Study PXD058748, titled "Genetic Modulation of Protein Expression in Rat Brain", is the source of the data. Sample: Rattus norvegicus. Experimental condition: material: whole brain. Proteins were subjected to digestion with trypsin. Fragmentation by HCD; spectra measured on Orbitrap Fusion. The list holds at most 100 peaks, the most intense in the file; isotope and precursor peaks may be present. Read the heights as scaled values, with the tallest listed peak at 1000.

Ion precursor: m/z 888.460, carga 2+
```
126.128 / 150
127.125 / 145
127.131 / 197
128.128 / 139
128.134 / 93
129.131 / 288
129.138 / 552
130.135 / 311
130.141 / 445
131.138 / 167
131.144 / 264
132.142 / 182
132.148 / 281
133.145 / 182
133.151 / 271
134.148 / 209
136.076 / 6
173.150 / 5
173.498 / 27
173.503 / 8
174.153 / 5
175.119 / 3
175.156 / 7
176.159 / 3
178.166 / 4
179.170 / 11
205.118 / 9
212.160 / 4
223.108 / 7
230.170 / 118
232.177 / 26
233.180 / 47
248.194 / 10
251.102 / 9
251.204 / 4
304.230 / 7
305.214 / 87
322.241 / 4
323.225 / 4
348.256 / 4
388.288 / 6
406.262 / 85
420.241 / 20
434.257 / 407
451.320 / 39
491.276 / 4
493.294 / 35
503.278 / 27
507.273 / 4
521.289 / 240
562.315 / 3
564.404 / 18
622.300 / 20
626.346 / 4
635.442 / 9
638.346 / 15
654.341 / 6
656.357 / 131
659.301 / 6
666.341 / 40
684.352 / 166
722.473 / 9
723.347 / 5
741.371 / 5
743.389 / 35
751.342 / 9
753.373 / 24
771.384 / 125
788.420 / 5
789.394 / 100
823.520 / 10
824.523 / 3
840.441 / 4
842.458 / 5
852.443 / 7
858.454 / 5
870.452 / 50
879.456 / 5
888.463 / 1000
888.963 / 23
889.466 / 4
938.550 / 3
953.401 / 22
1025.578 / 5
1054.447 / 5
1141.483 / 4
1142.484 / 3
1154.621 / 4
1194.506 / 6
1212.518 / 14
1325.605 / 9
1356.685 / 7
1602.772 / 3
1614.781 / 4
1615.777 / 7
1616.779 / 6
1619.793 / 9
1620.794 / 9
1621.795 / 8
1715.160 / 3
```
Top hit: (+304.21)-DSDESDTSALK(+304.21)
Reliability: 90%
Next best: nothing close
PTMs: a TMTpro tag on the N-terminus and a TMTpro tag on K11 | Calculated monoisotopic mass: 1774.9082 Da | Observed mass: 1774.905 Da | Order taken from the database: none
Peak annotations: 126.128 (reporter ion), 127.125 (reporter ion), 127.131 (reporter ion), 128.128 (reporter ion), 128.134 (reporter ion), 129.131 (reporter ion), 129.138 (reporter ion), 130.135 (reporter ion), 130.141 (reporter ion), 131.138 (reporter ion), 131.144 (reporter ion), 132.142 (reporter ion), 132.148 (reporter ion), 133.145 (reporter ion), 133.151 (reporter ion), 134.148 (reporter ion), 305.214 (intact tag), 420.241 (b1), 451.320 (y1), 507.273 (b2), 564.404 (y2), 622.300 (b3), 635.442 (y3), 722.473 (y4), 723.347 (a4), 751.342 (b4), 823.520 (y5), 824.523 (y5 isotope), 879.456 (precursor-H2O 2+), 888.463 (precursor 2+), 888.963 (precursor 2+ isotope), 889.466 (precursor 2+ 2nd isotope), 938.550 (y6), 953.401 (b6), 1025.578 (y7), 1054.447 (b7), 1141.483 (b8), 1142.484 (b8 isotope), 1154.621 (y8), 1194.506 (b9-H2O), 1212.518 (b9), 1325.605 (b10), 1356.685 (y10)